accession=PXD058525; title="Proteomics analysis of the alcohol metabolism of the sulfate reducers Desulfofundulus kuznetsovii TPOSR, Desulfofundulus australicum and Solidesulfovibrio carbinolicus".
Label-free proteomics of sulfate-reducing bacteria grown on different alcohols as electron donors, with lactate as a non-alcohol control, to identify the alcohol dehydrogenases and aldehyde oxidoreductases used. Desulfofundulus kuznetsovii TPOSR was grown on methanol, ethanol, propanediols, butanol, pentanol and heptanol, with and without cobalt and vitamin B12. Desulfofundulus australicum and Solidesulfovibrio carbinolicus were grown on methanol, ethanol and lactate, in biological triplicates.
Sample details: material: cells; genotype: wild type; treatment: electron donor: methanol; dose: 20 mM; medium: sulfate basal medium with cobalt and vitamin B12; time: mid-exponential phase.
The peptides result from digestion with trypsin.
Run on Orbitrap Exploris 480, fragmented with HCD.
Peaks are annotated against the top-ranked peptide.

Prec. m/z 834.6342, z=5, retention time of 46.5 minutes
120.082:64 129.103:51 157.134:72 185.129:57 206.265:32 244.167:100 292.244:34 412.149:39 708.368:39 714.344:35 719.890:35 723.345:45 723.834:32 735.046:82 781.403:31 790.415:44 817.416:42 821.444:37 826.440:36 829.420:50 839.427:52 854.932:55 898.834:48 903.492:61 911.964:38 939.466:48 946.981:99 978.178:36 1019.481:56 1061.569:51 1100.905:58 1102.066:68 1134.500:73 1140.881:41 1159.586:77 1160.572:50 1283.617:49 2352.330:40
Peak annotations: {"244.167": "y2+", "1019.481": "y9+", "1134.500": "y10+", "723.345": "y13++", "839.427": "b14++", "129.103": "y1-H2O+", "829.420": "y7-H2O+", "714.344": "y13-H2O++", "412.149": "b4-NH3+", "120.082": "F immonium"}
Best candidate: QGQDLVYRQEITFVQAALGHKIEVPTLDGDETMEIPK
Match confidence: 60%
Competing matches: anything else, 40%